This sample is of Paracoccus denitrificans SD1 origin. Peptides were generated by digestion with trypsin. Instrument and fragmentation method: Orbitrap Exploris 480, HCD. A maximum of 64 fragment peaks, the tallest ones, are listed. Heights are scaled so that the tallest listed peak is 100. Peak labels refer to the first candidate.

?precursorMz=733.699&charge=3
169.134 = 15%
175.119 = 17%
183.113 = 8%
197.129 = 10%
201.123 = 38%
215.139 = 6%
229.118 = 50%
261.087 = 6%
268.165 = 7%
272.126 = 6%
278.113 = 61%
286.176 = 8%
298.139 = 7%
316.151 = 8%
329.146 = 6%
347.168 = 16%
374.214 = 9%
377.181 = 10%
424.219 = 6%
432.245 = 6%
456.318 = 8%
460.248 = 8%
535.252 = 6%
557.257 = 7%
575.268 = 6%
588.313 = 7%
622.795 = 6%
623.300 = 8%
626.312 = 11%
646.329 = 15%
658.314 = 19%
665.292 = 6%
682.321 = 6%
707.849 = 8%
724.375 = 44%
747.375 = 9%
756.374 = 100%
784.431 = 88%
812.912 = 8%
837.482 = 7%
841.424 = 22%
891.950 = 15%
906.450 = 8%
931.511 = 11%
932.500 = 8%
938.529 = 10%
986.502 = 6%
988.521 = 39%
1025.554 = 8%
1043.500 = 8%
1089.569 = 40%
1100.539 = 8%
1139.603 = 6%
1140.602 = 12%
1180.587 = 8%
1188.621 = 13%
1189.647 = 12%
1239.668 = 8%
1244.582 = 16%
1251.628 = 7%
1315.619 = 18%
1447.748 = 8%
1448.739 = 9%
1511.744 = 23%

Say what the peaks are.
169.134 internal-PV-CO
175.119 y1
197.129 internal-PV
201.123 a2
229.118 b2
268.165 internal-GLP
298.139 b3-H2O
316.151 b3
347.168 y3
460.248 y4
557.257 b6-H2O
575.268 b6
622.795 y11++
623.300 y11++ isotope
626.312 y12-CH4SO++
646.329 y5
658.314 y12++
707.849 y13++
724.375 y14-CH4SO++
747.375 y14-H2O++
756.374 y14++
812.912 y15++
841.424 y16++
891.950 y17++
906.450 y7
1043.500 y8
1100.539 y9
1180.587 y11-CH4SO
1244.582 y11
1251.628 y12-CH4SO
1315.619 y12
1447.748 y14-CH4SO
1511.744 y14

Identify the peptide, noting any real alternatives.
IDSTTGLPVAGSGHM(+15.99)IWIGDR (confidence 0.99)
Looks chimeric with: YNVTGFPVVDAAGR/2 at m/z 733.37, with b2 278.113, y4 374.214, b3 377.181, b5 535.252, y6 588.313, b6 682.321, y8 784.431, y10 988.521, y11 1089.569